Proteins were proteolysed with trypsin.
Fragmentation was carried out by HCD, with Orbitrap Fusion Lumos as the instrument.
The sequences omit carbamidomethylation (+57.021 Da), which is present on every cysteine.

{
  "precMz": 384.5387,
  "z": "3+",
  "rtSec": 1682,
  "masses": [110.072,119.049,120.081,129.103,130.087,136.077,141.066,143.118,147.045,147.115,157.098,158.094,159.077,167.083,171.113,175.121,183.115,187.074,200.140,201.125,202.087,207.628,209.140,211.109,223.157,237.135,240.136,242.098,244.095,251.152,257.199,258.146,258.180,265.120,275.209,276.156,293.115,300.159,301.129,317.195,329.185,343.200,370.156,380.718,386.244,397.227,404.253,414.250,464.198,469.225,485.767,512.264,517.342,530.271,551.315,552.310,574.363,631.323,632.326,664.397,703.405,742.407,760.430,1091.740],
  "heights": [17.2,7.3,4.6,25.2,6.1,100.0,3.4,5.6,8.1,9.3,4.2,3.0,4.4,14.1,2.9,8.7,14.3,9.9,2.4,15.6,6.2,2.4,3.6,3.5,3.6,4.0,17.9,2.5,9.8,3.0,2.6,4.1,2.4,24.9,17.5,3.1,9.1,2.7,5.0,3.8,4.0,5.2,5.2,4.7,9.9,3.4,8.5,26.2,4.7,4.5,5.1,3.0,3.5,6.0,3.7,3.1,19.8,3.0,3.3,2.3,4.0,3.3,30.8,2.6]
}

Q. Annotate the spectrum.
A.
147.115 y1 +K
275.209 y2 +K
404.253 y3 +E
517.342 y4 +I
574.363 y5 +G
703.405 y6 +E
760.430 y7 +G
380.718 y7++
293.115 b2 +YE
129.103 y1-H2O
130.087 y1-NH3
257.199 y2-H2O
258.180 y2-NH3
386.244 y3-H2O
343.200 y6-H2O++
742.407 y7-H2O
485.767 y9-H2O++
265.120 a2
143.118 internal GI-CO
157.098 internal VG
159.077 internal GE-CO
171.113 internal GI
187.074 internal GE
240.136 internal EK-H2O
244.095 internal GEG
258.146 internal EK
300.159 internal EGI
136.077 Y immonium

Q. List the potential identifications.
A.
- YEVGEGIEKK (99%)
Looks chimeric with: QMQVLHPAAR, 3+, precursor 384.21. Ions: y1 175.121, y3 317.195, y4 414.250, y5 551.315, y6 664.397